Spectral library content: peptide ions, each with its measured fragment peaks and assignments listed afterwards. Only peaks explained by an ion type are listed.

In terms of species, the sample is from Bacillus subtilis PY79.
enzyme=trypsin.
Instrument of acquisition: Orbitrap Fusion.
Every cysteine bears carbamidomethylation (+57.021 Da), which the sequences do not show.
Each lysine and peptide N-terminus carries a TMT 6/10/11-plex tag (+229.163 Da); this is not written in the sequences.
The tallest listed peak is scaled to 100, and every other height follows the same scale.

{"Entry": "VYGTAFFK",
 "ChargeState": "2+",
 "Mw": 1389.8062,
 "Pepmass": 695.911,
 "peaks": [[120.08, 10.2, "imm(F)"], [136.08, 12.6, "imm(Y)"], [230.17, 100.0, "tag ion"], [301.24, 17.0, "a1"], [329.24, 19.7, "b1"], [376.28, 42.1, "y1"], [523.35, 9.7, "y2"], [650.37, 8.4, "b4"], [721.41, 7.7, "b5"], [741.45, 15.1, "y4"], [1062.59, 13.4, "y7"], [1390.82, 35.1, "parent"]]}
Confidence: very strong, 99%